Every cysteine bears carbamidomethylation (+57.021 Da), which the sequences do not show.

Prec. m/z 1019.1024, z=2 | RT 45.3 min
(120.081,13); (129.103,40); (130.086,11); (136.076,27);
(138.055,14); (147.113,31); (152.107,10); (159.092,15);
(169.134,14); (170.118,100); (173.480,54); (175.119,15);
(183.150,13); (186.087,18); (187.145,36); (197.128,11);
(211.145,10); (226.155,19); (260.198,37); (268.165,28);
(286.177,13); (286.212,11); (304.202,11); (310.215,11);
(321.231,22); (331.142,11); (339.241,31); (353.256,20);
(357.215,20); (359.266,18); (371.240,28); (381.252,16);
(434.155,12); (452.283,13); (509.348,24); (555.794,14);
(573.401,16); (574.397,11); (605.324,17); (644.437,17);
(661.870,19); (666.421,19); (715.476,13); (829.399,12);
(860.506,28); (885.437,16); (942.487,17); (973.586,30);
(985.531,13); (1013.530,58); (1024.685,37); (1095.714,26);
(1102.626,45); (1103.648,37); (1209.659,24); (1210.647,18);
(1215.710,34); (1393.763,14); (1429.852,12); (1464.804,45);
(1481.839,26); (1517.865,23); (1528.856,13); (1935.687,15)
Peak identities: 1013.53 is b9, 1464.80 is b14, 129.10 is y1-H2O, 260.20 is y2, 1024.69 is y9, 339.24 is b3, 147.11 is y1, 268.17 is int(PIG), 1095.71 is y10, 1209.66 is b11, 509.35 is b5, 321.23 is b3-H2O, 357.22 is int(AAK[hydroxyisobutyryl]), 226.16 is b2, 666.42 is int(PVLAAK[hydroxyisobutyryl]), 661.87 is b12++, 359.27 is y3, 942.49 is b8, 644.44 is y5, 605.32 is b11++, 573.40 is y4, 381.25 is int(PIGL), 555.79 is b10++, 1393.76 is b13, 985.53 is a9, 1528.86 is y13, 715.48 is y6, 434.16 is int(LCC), 829.40 is b7, 331.14 is int(GLC), 310.22 is int(PVL), 130.09 is y1-NH3
Match: KPIGLCCIAPVLAAK[hydroxyisobutyryl]VIK
Chance of being right: 90%
Formula: C93H165N23O23S2
Error: +0.6 ppm
Bond coverage: 14 of 17
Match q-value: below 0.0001
Source protein: Glutamine amidotransferase-like class 1 domain-containing protein 3, mitochondrial (Gatd3, Q9D172)
Order taken from the database: K1-P2, G4-L5

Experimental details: The sample analysed here came from Mus musculus. The study examines how lactate accumulating during the ischemia stage of ischemic stroke affects brain injury through protein lysine lactylation. Label-free proteome and lactylproteome profiling compared mouse ischemic cortex from sham mice, mice after 6 h ischemia, and mice after 1.5 h ischemia plus 24 h reperfusion, with three replicates per group. Proteins were digested with trypsin. The instrument in this experiment was Q Exactive Plus; ions were fragmented by HCD.